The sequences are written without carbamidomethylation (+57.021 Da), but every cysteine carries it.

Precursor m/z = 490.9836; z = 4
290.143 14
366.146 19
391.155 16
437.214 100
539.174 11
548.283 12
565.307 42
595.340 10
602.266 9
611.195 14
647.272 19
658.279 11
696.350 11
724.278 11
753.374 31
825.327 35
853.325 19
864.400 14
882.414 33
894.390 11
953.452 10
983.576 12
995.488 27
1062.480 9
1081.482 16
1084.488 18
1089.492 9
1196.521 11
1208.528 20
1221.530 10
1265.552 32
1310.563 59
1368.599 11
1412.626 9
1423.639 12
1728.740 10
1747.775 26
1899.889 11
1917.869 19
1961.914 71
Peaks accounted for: -
Ranked matches: unidentified
Measured neutral mass: 1959.905 Da

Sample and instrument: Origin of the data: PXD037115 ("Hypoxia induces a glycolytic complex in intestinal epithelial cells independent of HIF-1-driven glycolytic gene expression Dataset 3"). The analysed material came from Homo sapiens. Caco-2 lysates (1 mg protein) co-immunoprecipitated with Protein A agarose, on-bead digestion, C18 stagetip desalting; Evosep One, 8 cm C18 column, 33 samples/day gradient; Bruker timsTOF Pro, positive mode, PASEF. Sample conditions: strain: Caco-2; material: cells. The protease here was trypsin. Peaks come from MaxQuant's processed lists, in which most multiply charged fragments are given as 1+.